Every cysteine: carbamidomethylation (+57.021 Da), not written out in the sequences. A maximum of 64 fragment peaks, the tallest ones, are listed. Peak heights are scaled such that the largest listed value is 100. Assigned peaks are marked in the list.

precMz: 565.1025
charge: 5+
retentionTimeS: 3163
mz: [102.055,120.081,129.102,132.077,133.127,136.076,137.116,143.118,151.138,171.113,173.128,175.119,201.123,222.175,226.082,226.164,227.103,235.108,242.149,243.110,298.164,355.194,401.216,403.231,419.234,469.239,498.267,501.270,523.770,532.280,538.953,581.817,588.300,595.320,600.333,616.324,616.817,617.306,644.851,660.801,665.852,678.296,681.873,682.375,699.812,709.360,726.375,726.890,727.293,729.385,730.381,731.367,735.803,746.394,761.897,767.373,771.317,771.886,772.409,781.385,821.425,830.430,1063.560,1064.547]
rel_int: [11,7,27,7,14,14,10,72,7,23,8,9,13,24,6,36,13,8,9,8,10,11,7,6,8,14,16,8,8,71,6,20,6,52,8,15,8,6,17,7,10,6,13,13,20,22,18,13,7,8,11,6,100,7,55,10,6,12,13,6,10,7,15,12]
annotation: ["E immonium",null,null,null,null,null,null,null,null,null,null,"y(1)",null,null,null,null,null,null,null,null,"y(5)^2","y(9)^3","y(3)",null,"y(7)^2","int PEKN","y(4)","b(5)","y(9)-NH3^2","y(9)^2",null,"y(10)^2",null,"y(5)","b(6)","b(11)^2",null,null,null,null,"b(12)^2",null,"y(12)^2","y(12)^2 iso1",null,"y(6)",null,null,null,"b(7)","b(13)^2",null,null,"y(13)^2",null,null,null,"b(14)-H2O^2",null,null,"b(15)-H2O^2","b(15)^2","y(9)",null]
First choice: KGSIDVEKITCVETVVPEKNPPPER (prob. 0.99)
Calculated mass: 2820.4691 Da
Precursor error: +2.5 ppm
Explained intensity: 39%
Protein: Tyrosine-protein kinase BTK (BTK, Q06187)
Taxon: Homo sapiens
Order not fixed by the main ion series: K1-D5, K8-C11, T14-V15, P17-E18, P23-E24

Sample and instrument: Sample: Homo sapiens. Experimental condition: extract: whole proteome; method: triplex SILAC (light/medium/heavy), basic reversed-phase fractionation, Q Exactive; silac mix: light DMSO, medium lenalidomide 1 uM, heavy lenalidomide 10 uM; fraction: 02. The enzyme used for digestion was trypsin. Frag. method: HCD.